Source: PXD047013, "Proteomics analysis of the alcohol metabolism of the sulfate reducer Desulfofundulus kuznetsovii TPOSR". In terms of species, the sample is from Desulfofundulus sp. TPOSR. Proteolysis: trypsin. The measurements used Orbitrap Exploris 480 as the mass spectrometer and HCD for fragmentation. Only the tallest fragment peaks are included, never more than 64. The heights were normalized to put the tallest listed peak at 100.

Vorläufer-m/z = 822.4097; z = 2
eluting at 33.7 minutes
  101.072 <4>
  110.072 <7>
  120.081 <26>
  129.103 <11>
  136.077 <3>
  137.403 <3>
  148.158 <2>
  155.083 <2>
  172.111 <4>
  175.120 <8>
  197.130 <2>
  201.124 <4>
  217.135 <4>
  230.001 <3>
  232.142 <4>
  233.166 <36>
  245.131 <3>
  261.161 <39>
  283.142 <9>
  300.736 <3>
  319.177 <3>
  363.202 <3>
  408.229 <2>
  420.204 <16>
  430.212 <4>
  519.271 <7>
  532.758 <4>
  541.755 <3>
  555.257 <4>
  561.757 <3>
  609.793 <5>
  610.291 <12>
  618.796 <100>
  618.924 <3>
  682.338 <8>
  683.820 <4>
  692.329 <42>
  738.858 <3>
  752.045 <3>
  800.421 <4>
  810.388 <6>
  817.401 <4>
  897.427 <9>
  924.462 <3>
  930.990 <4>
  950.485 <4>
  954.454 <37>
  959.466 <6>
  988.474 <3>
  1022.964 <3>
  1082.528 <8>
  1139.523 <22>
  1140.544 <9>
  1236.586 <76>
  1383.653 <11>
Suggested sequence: FIFPGQGSQYVGMGR [near certain, 99%]
Modified residues: none | Calculated mass: 1642.7926 Da | Precursor error: +7.4 ppm | Matched intensity: 84% | Bond coverage: 12 of 14 | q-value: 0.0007 | Observed mass: 1642.805 Da
Fragment ions: {"immonium Q": 101.07, "immonium F": 120.08, "immonium Y": 136.08, "internal PG": 155.08, "y1": 175.12, "internal FP-CO": 217.14, "y2": 232.14, "a2": 233.17, "internal FP": 245.13, "b2": 261.16, "internal PGQ": 283.14, "b3": 408.23, "y4": 420.20, "internal FPGQ": 430.21, "y5": 519.27, "y10-H2O^2+": 532.76, "y10^2+": 541.76, "internal PGQGSQ": 555.26, "y11-NH3^2+": 561.76, "y12-H2O^2+": 609.79, "y12-NH3^2+": 610.29, "y12^2+": 618.80, "y6": 682.34, "y13-NH3^2+": 683.82, "y13^2+": 692.33, "y7": 810.39, "b8-NH3": 817.40, "y8": 897.43, "y9": 954.45, "y11": 1139.52, "y12": 1236.59, "y13": 1383.65}